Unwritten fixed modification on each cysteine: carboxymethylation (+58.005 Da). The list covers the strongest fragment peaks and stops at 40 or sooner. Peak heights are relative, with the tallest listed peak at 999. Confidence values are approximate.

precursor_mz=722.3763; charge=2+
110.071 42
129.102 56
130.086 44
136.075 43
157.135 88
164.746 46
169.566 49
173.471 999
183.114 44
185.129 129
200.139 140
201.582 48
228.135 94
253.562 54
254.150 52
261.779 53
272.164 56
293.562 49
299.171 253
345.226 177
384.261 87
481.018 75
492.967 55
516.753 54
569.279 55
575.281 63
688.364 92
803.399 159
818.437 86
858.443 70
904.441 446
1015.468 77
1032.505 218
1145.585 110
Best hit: IANLQTDLS(fo)DGLR, highly likely, 90%
Precursor error: +1.1 ppm
Share of listed intensity explained: 50%
Backbone bonds with an ion: 8 of 12
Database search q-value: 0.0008
Species: Homo sapiens
Neutral mass: 1442.738 Da
Ion assignments: {"y3": 345.226, "y5": 575.281, "y6": 688.364, "y7": 803.399, "y8": 904.441, "y9": 1032.505, "y9²⁺": 516.753, "y10": 1145.585, "b2": 185.129, "b3": 299.171, "y9-NH3": 1015.468, "a2": 157.135, "internal NL-CO": 200.139, "internal NL": 228.135}

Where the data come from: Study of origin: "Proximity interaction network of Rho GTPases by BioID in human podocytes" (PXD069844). Species: Homo sapiens. Conditions of this sample: material: immortalized podocytes, streptavidin pulldown. The digestion used trypsin. Recorded on Orbitrap Fusion.